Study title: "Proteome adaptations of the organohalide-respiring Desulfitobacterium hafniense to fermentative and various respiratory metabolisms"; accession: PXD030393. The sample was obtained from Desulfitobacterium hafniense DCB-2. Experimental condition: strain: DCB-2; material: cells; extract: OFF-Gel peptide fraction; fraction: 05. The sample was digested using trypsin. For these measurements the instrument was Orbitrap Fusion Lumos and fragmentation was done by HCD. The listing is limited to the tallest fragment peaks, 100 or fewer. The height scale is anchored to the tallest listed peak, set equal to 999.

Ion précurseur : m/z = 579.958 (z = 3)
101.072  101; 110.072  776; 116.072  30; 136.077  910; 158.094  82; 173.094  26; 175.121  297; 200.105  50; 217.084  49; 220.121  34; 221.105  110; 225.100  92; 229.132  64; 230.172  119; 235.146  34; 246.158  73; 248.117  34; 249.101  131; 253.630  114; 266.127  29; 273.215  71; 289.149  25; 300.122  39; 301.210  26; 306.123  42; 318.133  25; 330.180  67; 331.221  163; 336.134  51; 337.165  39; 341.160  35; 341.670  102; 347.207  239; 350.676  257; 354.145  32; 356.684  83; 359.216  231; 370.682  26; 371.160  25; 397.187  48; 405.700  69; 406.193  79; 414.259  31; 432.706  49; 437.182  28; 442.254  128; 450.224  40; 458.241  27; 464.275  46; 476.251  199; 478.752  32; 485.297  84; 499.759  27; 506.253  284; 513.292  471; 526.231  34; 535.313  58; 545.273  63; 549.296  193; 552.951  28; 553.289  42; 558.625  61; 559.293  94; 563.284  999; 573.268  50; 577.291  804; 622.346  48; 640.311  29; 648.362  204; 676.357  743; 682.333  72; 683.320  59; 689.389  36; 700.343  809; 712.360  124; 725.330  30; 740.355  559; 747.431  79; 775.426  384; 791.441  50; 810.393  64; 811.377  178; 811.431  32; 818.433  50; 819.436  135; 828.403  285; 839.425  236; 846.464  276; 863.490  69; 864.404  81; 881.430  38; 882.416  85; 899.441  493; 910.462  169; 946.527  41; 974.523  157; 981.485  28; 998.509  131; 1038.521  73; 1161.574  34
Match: [TMT6plex]-EM[Oxidation]AYVAQHSETAR, probability 99%
PTMs: a TMT 6/10/11-plex tag on the N-terminus and oxidation on M2 | Molecular formula: C70[13C]4H117N20[15N]O25S | Share of listed intensity explained: 84% | Bond coverage: 12 of 12 | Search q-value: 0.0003 | Source protein: ABC transporter related (Dhaf_0345, B8G1N9) | Residues: 76-88 | Protein's organism: Desulfitobacterium hafniense | Order taken from the database: none
Interpreted peaks: 101.072 imm Q, 110.072 imm H, 136.077 imm Y, 158.094 y1-NH3, 173.094 int. TA, 175.121 y1, 200.105 int. AQ, 217.084 int. SE, 225.100 int. HS, 229.132 y2-NH3, 230.172 whole tag, 246.158 y2, 266.127 int. QH, 300.122 int. SET-H2O, 318.133 int. SET, 330.180 y3-NH3, 331.221 a1, 336.134 int. HSE-H2O, 337.165 int. AQH, 341.670 y6-H2O^2+, 347.207 y3, 350.676 y6^2+, 354.145 int. HSE, 359.216 b1, 405.700 y7-H2O^2+, 406.193 y7-NH3^2+, 442.254 b2-CH4SO, 450.224 y8^2+, 458.241 y4-H2O, 476.251 y4, 499.759 y9^2+, 506.253 b2, 513.292 b3-CH4SO, 545.273 y5-H2O, 549.296 a3, 558.625 p-CH4SO^3+, 563.284 y5, 577.291 b3, 676.357 b4-CH4SO, 682.333 y6-H2O, 683.320 y6-NH3, 700.343 y6, 712.360 a4, 740.355 b4, 775.426 b5-CH4SO, 810.393 y7-H2O, 811.377 y7-NH3, 811.431 a5, 828.403 y7, 839.425 b5, 846.464 b6-CH4SO, 881.430 y8-H2O, 882.416 y8-NH3, 899.441 y8, 910.462 b6, 974.523 b7-CH4SO, 981.485 y9-NH3, 998.509 y9, 1038.521 b7, 1161.574 y10